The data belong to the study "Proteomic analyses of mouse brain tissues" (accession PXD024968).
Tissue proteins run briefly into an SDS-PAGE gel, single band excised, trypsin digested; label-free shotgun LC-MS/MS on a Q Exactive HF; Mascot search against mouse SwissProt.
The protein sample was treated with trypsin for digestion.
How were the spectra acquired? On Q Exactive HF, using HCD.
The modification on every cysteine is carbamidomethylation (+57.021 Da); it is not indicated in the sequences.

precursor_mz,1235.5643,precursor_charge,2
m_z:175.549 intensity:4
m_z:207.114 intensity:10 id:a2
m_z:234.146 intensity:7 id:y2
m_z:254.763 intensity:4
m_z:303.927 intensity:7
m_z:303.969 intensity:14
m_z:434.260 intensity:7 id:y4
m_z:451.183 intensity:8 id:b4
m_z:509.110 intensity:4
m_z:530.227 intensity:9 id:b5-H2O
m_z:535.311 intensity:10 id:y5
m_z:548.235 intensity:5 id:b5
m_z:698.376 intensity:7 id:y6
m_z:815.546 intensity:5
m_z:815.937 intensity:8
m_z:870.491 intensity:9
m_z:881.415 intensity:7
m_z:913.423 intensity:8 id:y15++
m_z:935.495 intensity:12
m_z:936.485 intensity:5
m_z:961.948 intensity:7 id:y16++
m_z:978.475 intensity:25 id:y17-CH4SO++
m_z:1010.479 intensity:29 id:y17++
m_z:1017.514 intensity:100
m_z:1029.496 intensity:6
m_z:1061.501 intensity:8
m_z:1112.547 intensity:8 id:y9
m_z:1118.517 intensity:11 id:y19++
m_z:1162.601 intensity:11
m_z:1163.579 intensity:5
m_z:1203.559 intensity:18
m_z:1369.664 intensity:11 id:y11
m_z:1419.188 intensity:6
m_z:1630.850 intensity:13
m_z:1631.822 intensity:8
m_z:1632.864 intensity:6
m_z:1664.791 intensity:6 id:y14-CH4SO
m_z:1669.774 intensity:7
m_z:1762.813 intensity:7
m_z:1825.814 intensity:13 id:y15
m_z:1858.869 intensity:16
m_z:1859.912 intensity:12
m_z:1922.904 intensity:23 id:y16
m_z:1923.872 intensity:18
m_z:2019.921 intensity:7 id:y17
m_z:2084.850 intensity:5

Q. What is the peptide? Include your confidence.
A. SFDTPPPPM(ox)DEKHNYYTSISK, confident, 99%

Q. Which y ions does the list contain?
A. y2, y4, y5, y6, y9, y11, y15, y16, y17 and y19.

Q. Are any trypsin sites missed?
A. 1 left uncut: after K12.

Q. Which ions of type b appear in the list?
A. b4 and b5.

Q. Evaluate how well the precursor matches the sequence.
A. Theory gives m/z 1235.5652; the error is then -0.7 ppm.